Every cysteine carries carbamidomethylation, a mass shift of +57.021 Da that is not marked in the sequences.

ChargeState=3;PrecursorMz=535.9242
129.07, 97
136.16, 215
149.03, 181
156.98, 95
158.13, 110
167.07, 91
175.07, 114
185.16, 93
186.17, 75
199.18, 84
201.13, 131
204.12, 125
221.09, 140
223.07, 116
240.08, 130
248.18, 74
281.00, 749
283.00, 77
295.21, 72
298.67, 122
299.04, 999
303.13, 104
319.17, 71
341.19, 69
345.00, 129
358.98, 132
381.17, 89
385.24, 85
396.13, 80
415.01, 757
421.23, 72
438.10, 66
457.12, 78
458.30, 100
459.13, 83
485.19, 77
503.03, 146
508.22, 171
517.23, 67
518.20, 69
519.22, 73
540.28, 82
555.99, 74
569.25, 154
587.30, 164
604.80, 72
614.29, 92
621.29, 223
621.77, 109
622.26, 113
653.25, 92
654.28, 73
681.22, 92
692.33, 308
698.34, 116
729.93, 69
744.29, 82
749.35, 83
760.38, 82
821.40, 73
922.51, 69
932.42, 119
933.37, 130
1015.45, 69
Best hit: NALDLM[+15.9949]SFEHLDGK (confident)
Modifications: oxidation on M6
Formula: C69H108N18O24S
Matched intensity: 24%
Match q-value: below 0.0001
From protein: NADPH-dependent FMN reductase (Tery_3252, Q10ZF8)
Organism: Trichodesmium erythraeum
Measured neutral mass: 1604.751 Da
Residues whose order the peaks leave open: N1-L3, D4-L5, H10-L11, G13-K14
Labelled peaks: 129.07: y1-H2O | 158.13: a2 | 204.12: y2 | 299.04: b3 | 319.17: y3 | 381.17: b7^2+ | 396.13: b4-H2O | 519.22: b9^2+ | 540.28: y9^2+ | 569.25: y5 | 698.34: y6 | 932.42: y8

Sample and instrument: The sample under study is from Trichodesmium erythraeum IMS101. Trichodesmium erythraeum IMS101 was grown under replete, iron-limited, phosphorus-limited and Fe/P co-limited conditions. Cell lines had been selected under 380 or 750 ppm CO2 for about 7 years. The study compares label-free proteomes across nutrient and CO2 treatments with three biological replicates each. Recorded for this sample: strain: IMS101. The proteins had been digested by trypsin. Instrument used: Orbitrap Fusion. MS2 resolution: low (0.5 m/z tolerance).